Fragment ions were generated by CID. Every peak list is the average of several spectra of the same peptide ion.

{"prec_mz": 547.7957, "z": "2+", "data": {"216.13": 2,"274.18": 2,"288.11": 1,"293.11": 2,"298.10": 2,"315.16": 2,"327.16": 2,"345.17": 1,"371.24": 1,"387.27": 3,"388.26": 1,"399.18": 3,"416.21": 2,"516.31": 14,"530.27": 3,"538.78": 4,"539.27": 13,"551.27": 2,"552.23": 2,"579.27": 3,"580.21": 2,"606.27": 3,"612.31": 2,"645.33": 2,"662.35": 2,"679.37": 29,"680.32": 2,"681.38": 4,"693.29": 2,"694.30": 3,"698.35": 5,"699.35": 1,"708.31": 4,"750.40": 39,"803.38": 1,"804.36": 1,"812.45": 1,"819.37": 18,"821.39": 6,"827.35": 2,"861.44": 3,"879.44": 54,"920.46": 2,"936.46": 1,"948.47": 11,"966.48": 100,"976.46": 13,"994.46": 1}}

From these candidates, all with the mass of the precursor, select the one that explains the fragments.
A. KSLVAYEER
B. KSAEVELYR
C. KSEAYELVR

KSEAYELVR, labeled C. Matched ions (b and y): 4 for A, 6 for B and 14 for C.

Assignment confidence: 99%
Labelled peaks: 966.48 -> y8, 879.44 -> y7, 750.40 -> y6, 679.37 -> y5, 516.31 -> y4, 539.27 -> parent-NH3^2, 948.47 -> y8-H2O, 821.39 -> b7, 538.78 -> parent-H2O^2, 708.31 -> b6, 387.27 -> y3, 579.27 -> b5, 399.18 -> b4-NH3, 861.44 -> y7-H2O, 920.46 -> b8, 216.13 -> b2, 416.21 -> b4, 680.32 -> a6, 293.11 -> int(YE), 327.16 -> b3-H2O, 551.27 -> a5, 274.18 -> y2, 662.35 -> y5-NH3, 803.38 -> b7-H2O, 345.17 -> b3, 804.36 -> b7-NH3, 288.11 -> int(SEA)